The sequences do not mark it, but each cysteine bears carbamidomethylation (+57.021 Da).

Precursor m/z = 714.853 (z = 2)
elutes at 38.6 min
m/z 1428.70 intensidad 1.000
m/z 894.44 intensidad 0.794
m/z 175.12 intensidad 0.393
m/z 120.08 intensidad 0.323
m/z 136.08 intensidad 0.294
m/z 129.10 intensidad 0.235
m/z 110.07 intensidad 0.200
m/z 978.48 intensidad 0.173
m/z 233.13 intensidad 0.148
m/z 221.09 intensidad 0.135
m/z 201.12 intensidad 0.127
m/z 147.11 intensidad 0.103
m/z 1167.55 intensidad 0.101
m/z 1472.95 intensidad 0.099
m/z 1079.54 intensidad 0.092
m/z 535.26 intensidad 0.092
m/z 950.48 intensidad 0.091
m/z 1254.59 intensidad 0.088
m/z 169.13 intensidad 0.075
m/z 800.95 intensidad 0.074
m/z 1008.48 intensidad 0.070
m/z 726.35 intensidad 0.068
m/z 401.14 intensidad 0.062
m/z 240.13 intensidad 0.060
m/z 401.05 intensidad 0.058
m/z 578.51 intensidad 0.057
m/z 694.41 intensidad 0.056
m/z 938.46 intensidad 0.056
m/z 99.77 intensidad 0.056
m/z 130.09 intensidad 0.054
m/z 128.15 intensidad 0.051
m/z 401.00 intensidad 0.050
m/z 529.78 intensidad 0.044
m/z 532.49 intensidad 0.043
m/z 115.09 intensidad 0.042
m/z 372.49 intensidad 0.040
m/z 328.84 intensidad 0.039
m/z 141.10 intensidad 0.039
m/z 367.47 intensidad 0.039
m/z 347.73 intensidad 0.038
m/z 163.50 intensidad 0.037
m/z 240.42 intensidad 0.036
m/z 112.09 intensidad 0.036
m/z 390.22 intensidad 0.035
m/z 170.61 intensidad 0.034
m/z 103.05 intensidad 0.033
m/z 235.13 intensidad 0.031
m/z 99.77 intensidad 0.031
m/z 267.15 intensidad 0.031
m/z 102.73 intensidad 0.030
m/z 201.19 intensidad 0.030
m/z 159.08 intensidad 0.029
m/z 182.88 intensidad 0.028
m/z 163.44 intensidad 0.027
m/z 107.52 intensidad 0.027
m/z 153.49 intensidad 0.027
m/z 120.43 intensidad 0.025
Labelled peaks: y1 at 175.12; y8 at 894.44; b2 at 221.09; b5 at 535.26; b10 at 978.48; b12 at 1254.59; a10 at 950.48; prec at 1428.70; Imm-R-17 at 112.09; Imm-F at 120.08; Imm-Y at 136.08
Best candidate: YGASRPAGAFFER (prob. 0.90)
Formula: C65H93N19O18
Share of listed intensity explained: 55%
Cleavages seen: 4 of 12
Taxon: Schistosoma mansoni
Order taken from the database: Y1-G2, A3-R5, P6-F10, F11-E12

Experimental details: The sample derives from Schistosoma mansoni. Recorded for this sample: material: esophageal fragment; time: adult, 45 days after mouse infection. Protease for the digest: trypsin.